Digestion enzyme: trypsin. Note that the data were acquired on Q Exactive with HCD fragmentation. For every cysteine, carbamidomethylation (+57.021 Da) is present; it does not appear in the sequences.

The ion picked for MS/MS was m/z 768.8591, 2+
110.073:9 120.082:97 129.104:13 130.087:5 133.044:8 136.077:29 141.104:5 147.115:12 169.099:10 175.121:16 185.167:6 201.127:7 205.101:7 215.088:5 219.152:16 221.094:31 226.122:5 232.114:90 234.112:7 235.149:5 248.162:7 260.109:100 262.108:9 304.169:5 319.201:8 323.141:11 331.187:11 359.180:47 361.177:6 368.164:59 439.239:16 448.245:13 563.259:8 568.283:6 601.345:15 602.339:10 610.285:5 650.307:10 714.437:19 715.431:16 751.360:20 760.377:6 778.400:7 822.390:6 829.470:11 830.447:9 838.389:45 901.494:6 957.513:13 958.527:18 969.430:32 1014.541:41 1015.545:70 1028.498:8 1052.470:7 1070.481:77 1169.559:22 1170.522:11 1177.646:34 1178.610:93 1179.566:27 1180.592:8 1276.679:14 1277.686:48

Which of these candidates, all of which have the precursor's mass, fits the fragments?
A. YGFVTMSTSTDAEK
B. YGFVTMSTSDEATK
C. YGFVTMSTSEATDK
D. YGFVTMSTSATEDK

Answer: B
The matched b and y ions number 11 for A, 13 for B, 11 for C and 11 for D.

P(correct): 0.99
Peak identities:
147.115 y1
248.162 y2
319.201 y3
448.245 y4
650.307 y6
751.360 y7
838.389 y8
969.430 y9
1070.481 y10
1169.559 y11
221.094 b2
368.164 b3
568.283 b5
129.104 y1-H2O
130.087 y1-NH3
1052.470 y10-H2O
304.169 internal GFV
120.082 imm F
136.077 imm Y